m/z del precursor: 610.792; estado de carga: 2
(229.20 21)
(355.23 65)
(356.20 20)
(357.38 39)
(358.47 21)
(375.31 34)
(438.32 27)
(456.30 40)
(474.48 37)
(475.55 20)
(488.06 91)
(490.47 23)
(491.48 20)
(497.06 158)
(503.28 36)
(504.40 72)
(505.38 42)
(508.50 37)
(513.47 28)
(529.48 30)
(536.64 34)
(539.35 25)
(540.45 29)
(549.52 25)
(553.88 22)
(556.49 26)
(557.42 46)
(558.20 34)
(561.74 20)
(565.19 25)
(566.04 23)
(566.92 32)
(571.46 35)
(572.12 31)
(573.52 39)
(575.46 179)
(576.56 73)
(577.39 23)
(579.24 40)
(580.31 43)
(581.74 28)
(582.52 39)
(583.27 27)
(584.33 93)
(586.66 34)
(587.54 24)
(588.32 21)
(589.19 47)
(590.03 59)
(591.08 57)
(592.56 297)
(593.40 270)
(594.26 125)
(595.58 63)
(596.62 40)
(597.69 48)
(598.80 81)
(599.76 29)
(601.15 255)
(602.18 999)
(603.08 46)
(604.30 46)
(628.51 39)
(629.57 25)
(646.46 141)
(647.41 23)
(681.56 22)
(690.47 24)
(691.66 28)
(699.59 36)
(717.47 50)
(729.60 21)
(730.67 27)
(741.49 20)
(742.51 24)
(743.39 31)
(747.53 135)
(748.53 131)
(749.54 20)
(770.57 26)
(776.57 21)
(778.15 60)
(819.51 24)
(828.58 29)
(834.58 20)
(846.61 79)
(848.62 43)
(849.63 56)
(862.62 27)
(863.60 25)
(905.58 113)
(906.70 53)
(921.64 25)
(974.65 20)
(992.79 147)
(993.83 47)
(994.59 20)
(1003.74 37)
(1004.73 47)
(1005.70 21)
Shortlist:
  DLSGTTAAEGNGK: very high
Modifications: none
Chemical formula: C48H81N15O22
Protein's organism: Selaginella moellendorffii
Measured neutral mass: 1219.569 Da
Peak labels: b2 at 229.20 | b4-H2O at 355.23 | b4-H2O 13C at 356.20 | y4-H2O at 357.38 | y4 at 375.31 | b5-H2O at 456.30 | y11-H2O²⁺ at 488.06 | y11²⁺ at 497.06 | y5 at 504.40 | y6 or b6 at 575.46 | precursor-H2O²⁺ at 602.18 | y7 or b7 at 646.46 | b8-H2O at 699.59 | b8 at 717.47 | y8 at 747.53 | b9-H2O at 828.58 | b9 at 846.61 | y9 at 848.62 | y10 at 905.58 | y10 13C at 906.70 | y11-H2O at 974.65 | y11 at 992.79 | y11 13C at 993.83

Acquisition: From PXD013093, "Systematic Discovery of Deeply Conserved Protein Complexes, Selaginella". The biological material was derived from Selaginella moellendorffii. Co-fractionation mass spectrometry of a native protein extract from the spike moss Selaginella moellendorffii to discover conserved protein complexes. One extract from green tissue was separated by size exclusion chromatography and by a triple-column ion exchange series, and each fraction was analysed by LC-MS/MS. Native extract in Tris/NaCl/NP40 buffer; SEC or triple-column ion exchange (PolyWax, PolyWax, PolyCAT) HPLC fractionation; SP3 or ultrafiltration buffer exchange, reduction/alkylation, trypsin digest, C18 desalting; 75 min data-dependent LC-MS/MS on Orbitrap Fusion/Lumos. Experimental condition: run type: fraction series; material: green tissue; extract: native protein extract, size exclusion chromatography; fraction: SEC fraction 26. Proteolytic enzyme: trypsin. Recorded on Orbitrap Fusion Lumos. The fragment scans are low resolution (about ±0.5 m/z).